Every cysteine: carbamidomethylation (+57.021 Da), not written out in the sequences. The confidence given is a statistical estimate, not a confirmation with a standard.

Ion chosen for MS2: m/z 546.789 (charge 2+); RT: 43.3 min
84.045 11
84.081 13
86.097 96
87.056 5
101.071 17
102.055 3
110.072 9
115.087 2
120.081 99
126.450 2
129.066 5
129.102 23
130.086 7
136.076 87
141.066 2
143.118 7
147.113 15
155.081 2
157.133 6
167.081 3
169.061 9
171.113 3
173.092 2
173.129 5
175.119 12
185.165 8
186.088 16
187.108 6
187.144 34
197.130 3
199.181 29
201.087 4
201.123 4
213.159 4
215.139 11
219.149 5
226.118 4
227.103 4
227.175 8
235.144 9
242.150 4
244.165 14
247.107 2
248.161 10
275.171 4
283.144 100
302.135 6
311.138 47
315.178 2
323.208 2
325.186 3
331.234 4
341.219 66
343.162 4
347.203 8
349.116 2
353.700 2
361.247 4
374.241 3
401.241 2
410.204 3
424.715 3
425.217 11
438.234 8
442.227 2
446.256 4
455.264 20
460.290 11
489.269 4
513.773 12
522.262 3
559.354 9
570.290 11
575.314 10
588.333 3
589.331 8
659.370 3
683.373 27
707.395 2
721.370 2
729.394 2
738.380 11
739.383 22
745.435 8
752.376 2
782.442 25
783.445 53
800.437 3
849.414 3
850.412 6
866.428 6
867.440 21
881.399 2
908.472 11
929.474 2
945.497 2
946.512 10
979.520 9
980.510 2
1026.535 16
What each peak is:
ion	m/z
a2	283.144
imm(F)	120.081
imm(L/I)	86.097
imm(Y)	136.076
y3	341.219
b2	311.138
y6	683.373
y7	782.442
y1-H2O	129.102
y4	455.264
y1	147.113
y2	244.165
imm(K-NH3)	84.081
y5	570.290
y4-NH3	438.234
internal VL-CO	185.165
y1-NH3	130.086
imm(N)	87.056
internal VL	213.159
internal LDN	343.162
b3	410.204
b7	849.414
y3-H2O	323.208
y8	945.497
Peptide matches: {"FYVLDNPPK": 0.99}
Elemental formula: C53H77N11O14
Cleavages seen: 8 of 8
Organism: Sordaria macrospora
Measured neutral mass: 1091.563 Da
Order taken from the database: none

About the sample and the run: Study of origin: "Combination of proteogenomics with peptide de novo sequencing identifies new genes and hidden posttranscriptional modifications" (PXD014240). Biological source: Sordaria macrospora. Experimental condition: strain: R19027 (wild type); genotype: wild type; genome: PRJNA391581; material: mycelium; time: 7 days; medium: BMM liquid medium; method: trypsin digestion, pH 8. Digestion protease: trypsin.